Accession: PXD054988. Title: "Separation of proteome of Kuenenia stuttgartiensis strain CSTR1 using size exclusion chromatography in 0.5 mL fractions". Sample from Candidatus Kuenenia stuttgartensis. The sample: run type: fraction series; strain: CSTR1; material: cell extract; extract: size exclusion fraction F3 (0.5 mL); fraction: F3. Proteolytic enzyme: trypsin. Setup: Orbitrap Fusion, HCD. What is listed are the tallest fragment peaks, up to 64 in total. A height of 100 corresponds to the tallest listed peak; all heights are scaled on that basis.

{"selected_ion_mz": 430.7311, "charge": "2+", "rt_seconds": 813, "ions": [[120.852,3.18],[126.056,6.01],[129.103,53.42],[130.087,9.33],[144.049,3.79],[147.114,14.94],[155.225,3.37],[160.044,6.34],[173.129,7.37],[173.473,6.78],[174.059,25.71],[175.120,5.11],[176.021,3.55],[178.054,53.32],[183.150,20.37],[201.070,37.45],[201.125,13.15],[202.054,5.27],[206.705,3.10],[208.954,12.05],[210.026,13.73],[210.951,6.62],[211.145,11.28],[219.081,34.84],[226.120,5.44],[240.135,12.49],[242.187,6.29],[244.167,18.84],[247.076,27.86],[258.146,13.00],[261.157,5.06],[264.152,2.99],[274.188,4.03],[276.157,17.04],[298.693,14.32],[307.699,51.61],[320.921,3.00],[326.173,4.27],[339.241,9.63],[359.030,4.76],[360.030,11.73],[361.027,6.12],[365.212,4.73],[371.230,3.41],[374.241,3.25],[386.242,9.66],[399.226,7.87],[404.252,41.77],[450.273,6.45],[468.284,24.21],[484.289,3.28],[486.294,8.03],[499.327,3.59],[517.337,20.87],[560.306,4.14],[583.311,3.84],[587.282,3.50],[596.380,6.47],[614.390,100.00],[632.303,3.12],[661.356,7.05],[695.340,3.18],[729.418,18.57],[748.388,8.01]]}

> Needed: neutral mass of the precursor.
(m/z − 1.00728) × 2 = 859.448 Da.

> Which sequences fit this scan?
MDPIKEK, 0.99

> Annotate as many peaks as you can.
{"614.390": "y5", "129.103": "y1-H2O", "307.699": "y5^2+", "404.252": "y3", "219.081": "a2", "247.076": "b2", "468.284": "int PIKE", "517.337": "y4", "183.150": "int PI-CO", "729.418": "y6", "276.157": "y2", "147.114": "y1", "298.693": "y5-H2O^2+", "258.146": "y2-H2O", "211.145": "int PI", "386.242": "y3-H2O", "339.241": "int PIK", "130.087": "y1-NH3", "596.380": "y5-H2O", "242.187": "int IK", "365.212": "y6^2+", "326.173": "int DPI", "499.327": "y4-H2O", "371.230": "int IKE"}

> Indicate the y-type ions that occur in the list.
y1, y2, y3, y4, y5 and y6.

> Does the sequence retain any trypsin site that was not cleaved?
Yes: after K5 (1 in all).

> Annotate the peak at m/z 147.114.
At m/z 147.114: y1, corresponding to the last residue (K), charge 1+.